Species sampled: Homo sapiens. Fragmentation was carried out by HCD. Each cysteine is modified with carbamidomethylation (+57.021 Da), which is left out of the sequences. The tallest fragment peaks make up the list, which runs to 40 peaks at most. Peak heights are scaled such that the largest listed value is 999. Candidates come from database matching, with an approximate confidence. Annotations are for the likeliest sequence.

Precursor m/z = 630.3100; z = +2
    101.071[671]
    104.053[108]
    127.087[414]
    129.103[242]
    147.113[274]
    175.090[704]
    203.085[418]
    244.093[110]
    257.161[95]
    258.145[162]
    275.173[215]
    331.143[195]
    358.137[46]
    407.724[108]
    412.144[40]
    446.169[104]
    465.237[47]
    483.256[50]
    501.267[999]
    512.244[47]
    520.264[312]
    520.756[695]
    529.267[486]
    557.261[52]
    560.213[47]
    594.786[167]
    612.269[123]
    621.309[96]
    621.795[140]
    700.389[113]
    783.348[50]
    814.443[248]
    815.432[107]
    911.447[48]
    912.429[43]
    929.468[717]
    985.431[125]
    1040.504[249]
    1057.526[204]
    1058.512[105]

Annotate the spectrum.
147.113 [y1 +K], 275.173 [y2 +Q], 501.267 [y4 +PE], 700.389 [y6 +AK], 814.443 [y7 +N], 407.724 [y7++], 929.468 [y8 +N[Deamidated]], 465.237 [y8++], 1057.526 [y9 +Q], 529.267 [y9++], 594.786 [y10++ +M], 203.085 [b2 +AM], 331.143 [b3 +Q], 446.169 [b4 +N[Deamidated]], 560.213 [b5 +N], 985.431 [b9], 129.103 [y1-H2O], 257.161 [y2-H2O], 258.145 [y2-NH3], 483.256 [y4-H2O], 911.447 [y8-H2O], 912.429 [y8-NH3], 1040.504 [y9-NH3], 520.264 [y9-H2O++], 520.756 [y9-NH3++], 175.090 [a2], 621.309 [precursor-H2O++], 621.795 [precursor-NH3++], 244.093 [int(QN[Deamidated])], 358.137 [int(QN[Deamidated]N)], 101.071 [imm(Q)], 104.053 [imm(M)]

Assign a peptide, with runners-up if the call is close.
1) AMQN[Deamidated]NAKPEQK, 0.95

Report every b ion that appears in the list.
b2, b3, b4, b5 and b9.

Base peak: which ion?
Peak m/z 501.267 -> y4: the last 4 residues (PEQK), charge 1+.